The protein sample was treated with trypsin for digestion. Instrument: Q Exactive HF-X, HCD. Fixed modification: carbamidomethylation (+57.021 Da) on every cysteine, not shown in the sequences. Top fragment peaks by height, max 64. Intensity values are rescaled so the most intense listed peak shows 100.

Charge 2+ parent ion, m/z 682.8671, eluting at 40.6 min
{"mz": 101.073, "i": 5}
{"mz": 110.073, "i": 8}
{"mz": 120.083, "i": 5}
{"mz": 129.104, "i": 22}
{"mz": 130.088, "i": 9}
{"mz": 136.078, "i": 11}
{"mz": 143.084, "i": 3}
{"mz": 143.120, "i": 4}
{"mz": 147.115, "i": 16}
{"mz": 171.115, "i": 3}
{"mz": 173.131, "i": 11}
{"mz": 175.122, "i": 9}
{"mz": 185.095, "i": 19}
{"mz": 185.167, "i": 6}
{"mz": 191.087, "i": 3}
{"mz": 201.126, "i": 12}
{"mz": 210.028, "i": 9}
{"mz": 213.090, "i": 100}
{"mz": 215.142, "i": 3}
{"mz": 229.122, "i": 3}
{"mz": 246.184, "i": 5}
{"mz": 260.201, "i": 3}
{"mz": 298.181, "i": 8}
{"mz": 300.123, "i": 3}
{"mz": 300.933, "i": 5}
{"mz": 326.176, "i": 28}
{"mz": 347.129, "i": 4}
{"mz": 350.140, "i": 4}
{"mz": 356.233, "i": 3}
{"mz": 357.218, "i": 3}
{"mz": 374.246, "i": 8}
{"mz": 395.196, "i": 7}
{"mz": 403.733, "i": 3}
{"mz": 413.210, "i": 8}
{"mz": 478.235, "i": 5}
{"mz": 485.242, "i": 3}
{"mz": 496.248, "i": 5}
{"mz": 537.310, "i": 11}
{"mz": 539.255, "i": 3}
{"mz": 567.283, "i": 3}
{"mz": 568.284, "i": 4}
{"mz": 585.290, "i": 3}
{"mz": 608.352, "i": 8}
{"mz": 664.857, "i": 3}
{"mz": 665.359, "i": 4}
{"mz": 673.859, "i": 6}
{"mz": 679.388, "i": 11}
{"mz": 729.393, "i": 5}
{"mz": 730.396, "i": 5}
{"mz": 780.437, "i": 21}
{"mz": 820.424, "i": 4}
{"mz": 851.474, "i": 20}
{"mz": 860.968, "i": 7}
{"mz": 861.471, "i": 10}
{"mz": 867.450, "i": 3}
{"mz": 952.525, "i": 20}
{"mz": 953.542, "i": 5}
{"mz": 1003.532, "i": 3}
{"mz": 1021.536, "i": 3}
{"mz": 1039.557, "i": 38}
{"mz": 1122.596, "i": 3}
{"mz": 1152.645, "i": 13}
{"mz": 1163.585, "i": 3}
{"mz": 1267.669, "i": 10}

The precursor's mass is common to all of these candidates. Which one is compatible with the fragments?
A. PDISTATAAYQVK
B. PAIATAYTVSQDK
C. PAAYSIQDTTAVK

Option A, PDISTATAAYQVK.

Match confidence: high
Peak identities: immonium Q 101.073, y1-H2O 129.104, y1-NH3 130.088, immonium Y 136.078, internal AA 143.084, y1 147.115, internal IS-CO 173.131, a2 185.095, internal IS 201.126, b2 213.090, internal DI 229.122, y2 246.184, a3 298.181, b3 326.176, y3-H2O 356.233, y3-NH3 357.218, y3 374.246, b4-H2O 395.196, b4 413.210, b5-H2O 496.248, y4 537.310, b6-H2O 567.283, b6 585.290, y5 608.352, precursor-H2O²⁺ 673.859, y6 679.388, y7 780.437, y8 851.474, y9 952.525, y10 1039.557, y11 1152.645, y12 1267.669